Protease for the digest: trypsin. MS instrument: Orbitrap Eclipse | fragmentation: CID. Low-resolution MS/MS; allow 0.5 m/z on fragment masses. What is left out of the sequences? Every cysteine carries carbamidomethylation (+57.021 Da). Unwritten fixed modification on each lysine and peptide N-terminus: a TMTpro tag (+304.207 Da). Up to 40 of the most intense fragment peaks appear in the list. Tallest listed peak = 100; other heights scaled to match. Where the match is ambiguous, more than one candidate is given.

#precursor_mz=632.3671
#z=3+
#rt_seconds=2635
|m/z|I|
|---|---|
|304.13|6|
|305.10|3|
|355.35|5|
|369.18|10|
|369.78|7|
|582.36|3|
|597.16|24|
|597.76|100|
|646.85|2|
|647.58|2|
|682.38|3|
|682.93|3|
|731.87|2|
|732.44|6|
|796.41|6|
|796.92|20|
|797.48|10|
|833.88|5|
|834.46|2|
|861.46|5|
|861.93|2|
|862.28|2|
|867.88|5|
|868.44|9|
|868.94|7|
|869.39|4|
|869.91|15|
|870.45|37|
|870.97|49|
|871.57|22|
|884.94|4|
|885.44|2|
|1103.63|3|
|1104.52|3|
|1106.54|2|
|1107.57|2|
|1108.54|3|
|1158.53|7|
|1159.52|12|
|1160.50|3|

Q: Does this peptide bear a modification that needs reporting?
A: No, nothing to report.

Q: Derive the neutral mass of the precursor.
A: 1894.079 Da = 3 × (m/z − 1.00728).

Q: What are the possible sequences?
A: KPSSGQVAVEER
How sure: 99%

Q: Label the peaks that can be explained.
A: y2 at 304.13 | b1++ at 369.18 | b6++ at 597.76 | b8++ at 682.38 | b9++ at 731.87 | b10++ at 796.92 | b2 at 834.46 | y8-NH3 at 870.45 | y11 at 1158.53

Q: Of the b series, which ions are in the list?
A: b1, b2, b6, b8, b9 and b10.

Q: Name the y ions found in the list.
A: y2 and y11.

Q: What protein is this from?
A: Ribose ABC transport system, ATP-binding protein RbsA (KY5_6926, A0A291QKE3), residues 319 to 330.